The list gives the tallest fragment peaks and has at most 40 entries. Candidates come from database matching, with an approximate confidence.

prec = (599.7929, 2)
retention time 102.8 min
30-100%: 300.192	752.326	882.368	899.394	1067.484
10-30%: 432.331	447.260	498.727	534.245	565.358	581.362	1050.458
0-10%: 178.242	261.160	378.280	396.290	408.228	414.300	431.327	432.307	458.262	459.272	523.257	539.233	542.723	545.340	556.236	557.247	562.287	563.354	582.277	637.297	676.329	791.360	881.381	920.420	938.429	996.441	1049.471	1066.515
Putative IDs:
#1 FLFDNDFPAL 99%
Chemical formula: C59H79N11O16 | Theoretical neutral mass: 1197.5706 Da | Error: +0.5 ppm | Intensity explained: 70% | Cleavages seen: 8 of 9 | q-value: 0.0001 | Protein: Galactose-1-phosphate uridylyltransferase (GALT, P07902) | Position in protein: 93-102 | Species: Homo sapiens | Order taken from the database: F1-L2
Explained peaks: 261.16 b2, 300.19 y3, 408.23 b3, 447.26 y4, 523.26 b4, 562.29 y5, 637.30 b5, 676.33 y6, 752.33 b6, 791.36 y7, 881.38 b7-H2O, 882.37 b7-NH3, 899.39 b7, 920.42 y8-H2O, 938.43 y8, 996.44 b8, 1049.47 b9-H2O, 1050.46 b9-NH3, 1067.48 b9

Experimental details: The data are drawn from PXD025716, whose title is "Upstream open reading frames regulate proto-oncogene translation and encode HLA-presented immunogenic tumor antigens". Derived from Homo sapiens. The sample: material: CD34-enriched hematopoietic progenitor cells from mobilized blood; clinical group: benign (no hematological malignancy); extract: HLA class I peptides (W6/32 immunoaffinity); method: nano-LC-MS/MS, Orbitrap Fusion Lumos, CID, positive. Note that the peptides were measured with no protease digestion. The fragmentation method was CID.